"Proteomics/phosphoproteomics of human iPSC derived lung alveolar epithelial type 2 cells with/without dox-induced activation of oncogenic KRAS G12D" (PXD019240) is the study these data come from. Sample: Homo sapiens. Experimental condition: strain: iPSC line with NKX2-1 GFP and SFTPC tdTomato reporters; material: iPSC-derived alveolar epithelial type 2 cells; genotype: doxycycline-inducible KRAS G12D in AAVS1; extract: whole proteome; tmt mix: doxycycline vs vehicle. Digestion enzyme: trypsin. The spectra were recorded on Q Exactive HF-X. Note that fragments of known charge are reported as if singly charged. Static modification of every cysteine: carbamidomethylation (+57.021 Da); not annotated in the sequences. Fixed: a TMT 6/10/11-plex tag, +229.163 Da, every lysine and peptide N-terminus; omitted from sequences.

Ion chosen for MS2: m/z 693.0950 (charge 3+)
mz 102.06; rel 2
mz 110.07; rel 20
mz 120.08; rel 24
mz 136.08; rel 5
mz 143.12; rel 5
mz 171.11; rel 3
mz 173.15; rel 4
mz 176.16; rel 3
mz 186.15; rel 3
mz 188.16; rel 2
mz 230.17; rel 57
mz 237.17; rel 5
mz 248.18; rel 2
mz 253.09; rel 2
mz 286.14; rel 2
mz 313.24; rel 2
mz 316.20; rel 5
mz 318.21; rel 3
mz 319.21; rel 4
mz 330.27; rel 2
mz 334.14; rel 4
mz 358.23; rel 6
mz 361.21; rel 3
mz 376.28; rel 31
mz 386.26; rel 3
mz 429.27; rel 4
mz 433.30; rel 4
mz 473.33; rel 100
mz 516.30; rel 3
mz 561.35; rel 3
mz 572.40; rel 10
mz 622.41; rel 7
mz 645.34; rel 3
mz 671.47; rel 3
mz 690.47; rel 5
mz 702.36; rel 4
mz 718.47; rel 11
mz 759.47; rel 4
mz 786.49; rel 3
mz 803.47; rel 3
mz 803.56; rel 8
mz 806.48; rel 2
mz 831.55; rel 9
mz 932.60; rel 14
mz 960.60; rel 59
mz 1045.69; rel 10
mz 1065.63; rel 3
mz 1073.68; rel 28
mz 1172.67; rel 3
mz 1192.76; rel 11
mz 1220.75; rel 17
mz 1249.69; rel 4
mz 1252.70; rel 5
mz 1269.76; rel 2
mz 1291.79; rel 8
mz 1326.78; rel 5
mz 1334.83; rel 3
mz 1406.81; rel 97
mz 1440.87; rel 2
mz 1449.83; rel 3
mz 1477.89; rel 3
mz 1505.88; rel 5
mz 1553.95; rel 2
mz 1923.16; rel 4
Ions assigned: 376.28: y1 +K, 473.33: y2 +P, 237.17: y2²⁺, 572.40: y3 +V, 671.47: y4 +V, 786.49: y5 +D, 429.27: y6²⁺ +A, 361.21: b1 +M, 718.47: b2 +K, 831.55: b3 +I, 960.60: b4 +E, 1073.68: b5 +L, 1220.75: b6 +F, 1291.79: b7 +A, 1406.81: b8 +D, 1505.88: b9 +V, 690.47: a2, 803.56: a3, 932.60: a4, 1045.69: a5, 1192.76: a6, 1477.89: a9, 286.14: int. ADV, 334.14: int. FAD, 102.06: immonium E, 120.08: immonium F, 230.17: intact tag
Matches:
1. MKIELFADVVPK [99%]
Modified residues: only the fixed ones
Theoretical neutral mass: 2076.2626 Da
Precursor error: +0.3 ppm
Intensity explained: 79%
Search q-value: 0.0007
Taxon: Homo sapiens
Precursor neutral mass: 2076.263 Da
Residues whose order the peaks leave open: none